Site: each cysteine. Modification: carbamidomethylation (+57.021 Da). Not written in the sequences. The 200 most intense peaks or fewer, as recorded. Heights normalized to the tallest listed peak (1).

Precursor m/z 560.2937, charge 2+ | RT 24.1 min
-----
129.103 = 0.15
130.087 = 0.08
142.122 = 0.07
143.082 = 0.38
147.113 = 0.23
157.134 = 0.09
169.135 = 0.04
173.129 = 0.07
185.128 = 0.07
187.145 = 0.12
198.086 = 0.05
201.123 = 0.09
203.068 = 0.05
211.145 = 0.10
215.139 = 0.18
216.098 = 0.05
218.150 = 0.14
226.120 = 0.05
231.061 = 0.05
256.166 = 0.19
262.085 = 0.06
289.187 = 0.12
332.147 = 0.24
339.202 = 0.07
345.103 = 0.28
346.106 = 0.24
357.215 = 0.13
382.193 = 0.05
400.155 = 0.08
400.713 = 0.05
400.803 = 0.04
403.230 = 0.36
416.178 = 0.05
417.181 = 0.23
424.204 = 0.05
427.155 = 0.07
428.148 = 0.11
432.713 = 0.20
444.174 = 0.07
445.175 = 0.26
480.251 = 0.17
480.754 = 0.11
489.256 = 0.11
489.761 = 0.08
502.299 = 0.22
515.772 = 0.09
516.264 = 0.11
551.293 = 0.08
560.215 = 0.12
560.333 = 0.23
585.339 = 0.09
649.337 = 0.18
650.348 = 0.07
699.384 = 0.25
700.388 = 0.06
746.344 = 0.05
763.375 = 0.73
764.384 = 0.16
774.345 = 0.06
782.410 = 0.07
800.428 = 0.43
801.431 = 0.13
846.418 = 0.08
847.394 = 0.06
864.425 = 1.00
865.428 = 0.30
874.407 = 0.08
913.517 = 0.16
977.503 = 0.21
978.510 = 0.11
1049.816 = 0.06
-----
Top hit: AALTNM(ox)VNAAK
Estimated probability: 99%
Not ruled out: nothing close
Calculated monoisotopic mass: 1118.5754 Da
Precursor error: -2.3 ppm
Matched intensity: 69%
Bonds covered: 9 of 10
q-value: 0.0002
Source protein: 5-methyltetrahydropteroyltriglutamate--homocysteine S-methyltransferase (AO090023000837, Q2UGH7)
Protein's organism: Aspergillus oryzae
Residues the ladder does not order: none
Explained peaks: y8 (864.43), y7 (763.38), y8-64 (800.43), b2 (143.08), y4 (403.23), y8 iso1 (865.43), y1 (147.11), y5 (502.30), y9 (977.50), y8^2+ (432.71), b3 (256.17), y6 (649.34), int LT (215.14), y9-18^2+ (480.25), y7 iso1 (764.38), y1-18 (129.10), y2 (218.15), y8-64 iso1 (801.43), b4 (357.22), int LT-28 (187.15), y3 (289.19), y10-17^2+ (516.26), y9-18^2+ iso1 (480.75), y9 iso1 (978.51), y9^2+ (489.26), y2-17 (201.12), int AL-28 (157.13), y6-64 (585.34), y10-18^2+ (515.77), y9^2+ iso1 (489.76), y1-17 (130.09), y8-18 (846.42), parent-18^2+ (551.29), int AL (185.13), b4-18 (339.20), int NM(ox) (262.09), y8-17 (847.39), y7-17 (746.34), y7^2+ (382.19), y8-17^2+ (424.20), int TN-18 (198.09), int TN (216.10)

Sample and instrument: Species listed for the study: Lathyrus oleraceus and Aspergillus oryzae RIB40. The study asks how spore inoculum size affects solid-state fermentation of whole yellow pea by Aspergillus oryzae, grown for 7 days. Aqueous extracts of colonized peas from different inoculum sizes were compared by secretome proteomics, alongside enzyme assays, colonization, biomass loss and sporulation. The sample: material: aqueous extract of colonized pea; time: 7 days; medium: whole yellow pea (solid-state fermentation). Digestion was done with trypsin. MS instrument: Orbitrap Exploris 480.